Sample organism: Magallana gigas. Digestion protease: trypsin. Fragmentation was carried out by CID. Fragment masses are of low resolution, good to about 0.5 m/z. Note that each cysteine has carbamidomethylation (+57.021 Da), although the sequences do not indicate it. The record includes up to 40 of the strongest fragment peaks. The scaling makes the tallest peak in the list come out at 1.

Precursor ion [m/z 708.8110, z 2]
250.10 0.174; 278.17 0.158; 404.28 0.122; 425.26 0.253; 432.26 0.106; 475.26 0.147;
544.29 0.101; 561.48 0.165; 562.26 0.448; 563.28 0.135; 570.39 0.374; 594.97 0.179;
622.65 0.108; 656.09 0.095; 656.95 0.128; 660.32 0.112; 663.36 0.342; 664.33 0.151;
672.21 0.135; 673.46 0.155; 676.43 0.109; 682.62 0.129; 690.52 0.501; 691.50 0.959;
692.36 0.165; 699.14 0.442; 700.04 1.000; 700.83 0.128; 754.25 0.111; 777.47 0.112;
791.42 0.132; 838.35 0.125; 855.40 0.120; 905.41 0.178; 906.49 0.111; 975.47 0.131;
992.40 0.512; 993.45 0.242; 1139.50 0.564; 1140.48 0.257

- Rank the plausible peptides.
  NYFSNQTSANDR 99%

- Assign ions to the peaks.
  250.10  a2
278.17  b2
404.28  y3
425.26  b3
475.26  y4
544.29  y5-18
561.48  y10-18^2
562.26  y5
563.28  y5+i
570.39  y10^2
663.36  y6
664.33  y6+i
700.04  p-18^2
754.25  b6
791.42  y7
838.35  b7-17
855.40  b7
905.41  y8
906.49  y8+i
975.47  y9-17
992.40  y9
993.45  y9+i
1139.50  y10
1140.48  y10+i

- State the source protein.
  Kyphoscoliosis peptidase (CGI_10015149, K1Q9Z3), residues 71 to 82 (not unique: other genes encoding it, 3).

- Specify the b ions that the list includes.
  b2, b3, b6 and b7.

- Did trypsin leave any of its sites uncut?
  No site was missed.

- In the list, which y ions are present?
  y3, y4, y5, y6, y7, y8, y9 and y10.